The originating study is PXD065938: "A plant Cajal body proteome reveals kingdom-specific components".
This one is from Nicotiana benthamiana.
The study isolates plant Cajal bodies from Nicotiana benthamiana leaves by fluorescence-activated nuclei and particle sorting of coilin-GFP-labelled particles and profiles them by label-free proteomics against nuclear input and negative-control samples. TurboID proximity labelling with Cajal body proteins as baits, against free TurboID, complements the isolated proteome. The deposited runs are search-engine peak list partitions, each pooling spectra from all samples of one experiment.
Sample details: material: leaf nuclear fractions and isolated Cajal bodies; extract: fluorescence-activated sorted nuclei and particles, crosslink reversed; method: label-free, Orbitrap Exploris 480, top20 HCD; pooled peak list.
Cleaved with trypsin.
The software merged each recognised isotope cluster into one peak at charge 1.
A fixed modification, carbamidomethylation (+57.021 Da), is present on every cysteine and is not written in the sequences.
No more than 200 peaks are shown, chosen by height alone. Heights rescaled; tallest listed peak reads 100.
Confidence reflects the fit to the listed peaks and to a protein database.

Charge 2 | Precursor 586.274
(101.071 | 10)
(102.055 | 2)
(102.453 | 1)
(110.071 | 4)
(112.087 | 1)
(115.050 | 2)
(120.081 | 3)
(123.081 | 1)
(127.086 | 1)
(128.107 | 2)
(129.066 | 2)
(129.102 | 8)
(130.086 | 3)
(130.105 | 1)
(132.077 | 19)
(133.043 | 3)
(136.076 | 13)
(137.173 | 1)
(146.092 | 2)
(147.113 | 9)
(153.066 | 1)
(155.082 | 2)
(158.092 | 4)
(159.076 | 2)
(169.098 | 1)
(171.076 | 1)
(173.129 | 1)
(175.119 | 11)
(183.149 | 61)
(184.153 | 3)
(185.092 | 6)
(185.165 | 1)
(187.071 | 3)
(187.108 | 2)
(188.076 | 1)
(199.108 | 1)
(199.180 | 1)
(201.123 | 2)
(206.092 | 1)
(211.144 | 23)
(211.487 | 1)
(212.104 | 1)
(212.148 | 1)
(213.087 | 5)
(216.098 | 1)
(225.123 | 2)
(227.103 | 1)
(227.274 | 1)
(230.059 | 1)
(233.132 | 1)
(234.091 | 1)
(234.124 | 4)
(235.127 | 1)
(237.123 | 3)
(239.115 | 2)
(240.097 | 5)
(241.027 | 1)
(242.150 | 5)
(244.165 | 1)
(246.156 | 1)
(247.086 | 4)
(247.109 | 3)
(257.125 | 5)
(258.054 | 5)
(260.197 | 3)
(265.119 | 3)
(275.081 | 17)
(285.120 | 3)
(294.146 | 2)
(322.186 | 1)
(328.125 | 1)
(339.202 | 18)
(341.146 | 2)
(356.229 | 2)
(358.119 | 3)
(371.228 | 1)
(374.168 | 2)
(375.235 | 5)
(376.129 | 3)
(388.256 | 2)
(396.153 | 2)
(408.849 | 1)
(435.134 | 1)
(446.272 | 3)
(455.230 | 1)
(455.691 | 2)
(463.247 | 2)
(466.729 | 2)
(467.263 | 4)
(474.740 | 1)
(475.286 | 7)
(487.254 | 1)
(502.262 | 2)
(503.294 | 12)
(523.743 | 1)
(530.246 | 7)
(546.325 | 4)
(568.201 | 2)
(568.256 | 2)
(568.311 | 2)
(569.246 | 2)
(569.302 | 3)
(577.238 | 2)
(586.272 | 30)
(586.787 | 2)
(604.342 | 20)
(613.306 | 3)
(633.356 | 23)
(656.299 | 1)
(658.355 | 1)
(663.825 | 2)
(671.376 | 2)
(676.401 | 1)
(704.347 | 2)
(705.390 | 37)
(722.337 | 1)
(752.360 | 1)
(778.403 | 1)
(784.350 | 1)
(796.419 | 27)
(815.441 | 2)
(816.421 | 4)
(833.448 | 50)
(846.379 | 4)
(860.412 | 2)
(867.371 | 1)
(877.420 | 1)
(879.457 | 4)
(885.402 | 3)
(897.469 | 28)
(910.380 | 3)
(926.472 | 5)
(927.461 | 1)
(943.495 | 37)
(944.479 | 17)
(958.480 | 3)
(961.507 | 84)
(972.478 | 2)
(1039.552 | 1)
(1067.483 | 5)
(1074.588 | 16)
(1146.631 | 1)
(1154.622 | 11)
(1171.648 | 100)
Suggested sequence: NCTYSASQIK (prob. 99%)
Molecular formula: C48H78N14O18S; Cleavages seen: 8 of 9; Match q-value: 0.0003; Measured neutral mass: 1170.533 Da; Order taken from the database: N1-C2
Labelled peaks:
- imm. Q, 101.071
- y1-H2O, 129.102
- y1-NH3, 130.086
- y1-H2O isotope, 130.105
- imm. C(cam), 133.043
- imm. Y, 136.076
- y1, 147.113
- a2, 247.086
- b2-NH3, 258.054
- y2, 260.197
- b2, 275.081
- b3-H2O, 358.119
- y3-NH3, 371.228
- b3, 376.129
- y3, 388.256
- y4, 475.286
- y5, 546.325
- p++, 586.272
- y6, 633.356
- y7-H2O, 778.403
- y7, 796.419
- y8-H2O, 879.457
- y8, 897.469